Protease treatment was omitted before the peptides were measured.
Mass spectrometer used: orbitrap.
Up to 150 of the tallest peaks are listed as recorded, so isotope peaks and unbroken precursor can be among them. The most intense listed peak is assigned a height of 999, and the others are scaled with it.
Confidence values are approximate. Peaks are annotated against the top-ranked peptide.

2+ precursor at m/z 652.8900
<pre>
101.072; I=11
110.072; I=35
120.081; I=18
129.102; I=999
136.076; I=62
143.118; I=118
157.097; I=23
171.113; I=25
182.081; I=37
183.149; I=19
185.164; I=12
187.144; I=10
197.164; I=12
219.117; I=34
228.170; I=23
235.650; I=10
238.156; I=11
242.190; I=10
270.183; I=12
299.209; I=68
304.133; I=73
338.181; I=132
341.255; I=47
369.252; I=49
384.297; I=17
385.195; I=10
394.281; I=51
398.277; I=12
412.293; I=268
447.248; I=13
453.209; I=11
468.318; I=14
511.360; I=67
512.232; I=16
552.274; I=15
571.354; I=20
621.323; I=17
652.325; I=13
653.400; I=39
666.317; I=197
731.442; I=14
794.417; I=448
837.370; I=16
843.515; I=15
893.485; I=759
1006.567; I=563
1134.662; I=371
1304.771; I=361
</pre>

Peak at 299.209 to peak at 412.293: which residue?
The spacing comes out at 113.084. That corresponds to leucine or isoleucine (L/I), residue mass 113.084.

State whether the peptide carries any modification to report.
No modifications to list.

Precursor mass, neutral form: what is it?
1303.765 Da. Working: subtract the proton mass 1.00728 from the m/z, then multiply by 2.

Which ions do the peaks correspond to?
| m/z | ion |
|---|---|
| 182.08 | y1 +Y |
| 338.18 | y2 +R |
| 453.21 | y3 +D |
| 552.27 | y4 +V |
| 666.32 | y5 +N |
| 794.42 | y6 +K |
| 893.49 | y7 +V |
| 447.25 | y7^2 |
| 1006.57 | y8 +I |
| 1134.66 | y9 +K |
| 171.11 | b2 +AV |
| 299.21 | b3 +K |
| 412.29 | b4 +I |
| 511.36 | b5 +V |
| 394.28 | b4-H2O |
| 143.12 | a2 |
| 384.30 | a4 |
| 1304.77 | prec |
| 228.17 | int VK |
| 341.26 | int VKI |
| 136.08 | immonium Y |

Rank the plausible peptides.
* AVKIVKNVDRY: 99%

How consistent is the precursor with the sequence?
The computed m/z is 652.8879; the error is therefore +3.2 ppm.

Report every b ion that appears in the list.
b2, b3, b4 and b5.